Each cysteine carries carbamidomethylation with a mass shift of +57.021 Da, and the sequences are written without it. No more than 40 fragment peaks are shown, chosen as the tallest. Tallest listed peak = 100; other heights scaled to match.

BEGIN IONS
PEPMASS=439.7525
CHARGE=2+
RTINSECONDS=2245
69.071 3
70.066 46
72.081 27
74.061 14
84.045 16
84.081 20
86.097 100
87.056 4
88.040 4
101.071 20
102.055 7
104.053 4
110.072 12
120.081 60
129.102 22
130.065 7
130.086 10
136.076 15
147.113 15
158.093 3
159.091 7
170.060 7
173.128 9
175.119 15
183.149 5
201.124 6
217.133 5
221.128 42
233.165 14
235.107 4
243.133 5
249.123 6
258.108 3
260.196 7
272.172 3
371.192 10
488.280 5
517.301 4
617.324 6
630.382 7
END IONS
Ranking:
1) TFLEQIK, probability 0.90
Chemical formula: C41H67N9O12
Precursor error: -0.5 ppm
Share of listed intensity explained: 63%
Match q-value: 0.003
Residues whose order the peaks leave open: T1-F2, E4-Q5
Labelled peaks: immonium L/I 86.097, immonium F 120.081, a(2) 221.128, y(1)-H2O 129.102, immonium K-NH3 84.081, immonium Q 101.071, immonium E-H2O 84.045, y(1) 147.113, a(1) 74.061, internal LEQ 371.192, y(1)-NH3 130.086, y(5) 630.382, immonium E 102.055, y(2) 260.196, b(2) 249.123, internal LE 243.133, y(4) 517.301, internal EQ 258.108

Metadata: The sample comes from Ovis aries. Experimental condition: strain: hair sheep. Proteins were subjected to digestion with trypsin. The mass spectrometer used for acquisition was Q Exactive Plus.